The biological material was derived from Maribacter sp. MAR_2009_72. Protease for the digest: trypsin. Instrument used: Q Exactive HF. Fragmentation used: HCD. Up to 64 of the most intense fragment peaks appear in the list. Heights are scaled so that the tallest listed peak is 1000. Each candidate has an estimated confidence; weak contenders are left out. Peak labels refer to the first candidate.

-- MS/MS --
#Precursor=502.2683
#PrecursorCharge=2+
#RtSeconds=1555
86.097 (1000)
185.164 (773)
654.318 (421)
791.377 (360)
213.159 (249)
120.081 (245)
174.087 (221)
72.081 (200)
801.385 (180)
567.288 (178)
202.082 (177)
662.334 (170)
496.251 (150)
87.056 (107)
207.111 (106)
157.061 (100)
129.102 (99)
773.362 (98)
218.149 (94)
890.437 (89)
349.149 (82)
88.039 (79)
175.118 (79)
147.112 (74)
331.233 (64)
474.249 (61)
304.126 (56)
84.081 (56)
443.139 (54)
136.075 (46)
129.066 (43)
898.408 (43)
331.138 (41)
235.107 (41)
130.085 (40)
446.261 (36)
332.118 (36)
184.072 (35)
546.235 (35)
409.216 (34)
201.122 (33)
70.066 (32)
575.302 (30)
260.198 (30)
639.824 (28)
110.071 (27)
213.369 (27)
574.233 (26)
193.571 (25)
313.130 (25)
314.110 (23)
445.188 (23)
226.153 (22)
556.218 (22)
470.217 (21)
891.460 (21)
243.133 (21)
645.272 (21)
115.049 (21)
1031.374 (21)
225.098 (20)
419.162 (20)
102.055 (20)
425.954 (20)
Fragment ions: 147.112 (y(1) +K) | 218.149 (y(2) +A) | 331.233 (y(3) +L) | 446.261 (y(4) +D) | 575.302 (y(5) +E) | 662.334 (y(6) +S) | 791.377 (y(7) +E) | 890.437 (y(8) +V) | 213.159 (b(2) +IV) | 129.102 (y(1)-H2O) | 130.085 (y(1)-NH3) | 201.122 (y(2)-NH3) | 773.362 (y(7)-H2O) | 185.164 (a(2)) | 72.081 (imm(V)) | 84.081 (imm(K-NH3)) | 86.097 (imm(L/I)) | 88.039 (imm(D)) | 102.055 (imm(E))
Match: IVESEDLAK
ID confidence: 0.99
Monoisotopic mass: 1002.5233 Da
Bonds covered: 8 of 8
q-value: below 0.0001
Protein: Acetyl-coenzyme A carboxylase carboxyl transferase subunit beta (accD, A0A223VBI6)
Residues: 35-43
Probable second peptide in the scan: NSFSASYAR/2 at m/z 501.74, with 175.118 (y(1)) | 202.082 (b(2)) | 349.149 (b(3)) | 409.216 (y(3)) | 496.251 (y(4)) | 567.288 (y(5)) | 654.318 (y(6)) | 801.385 (y(7))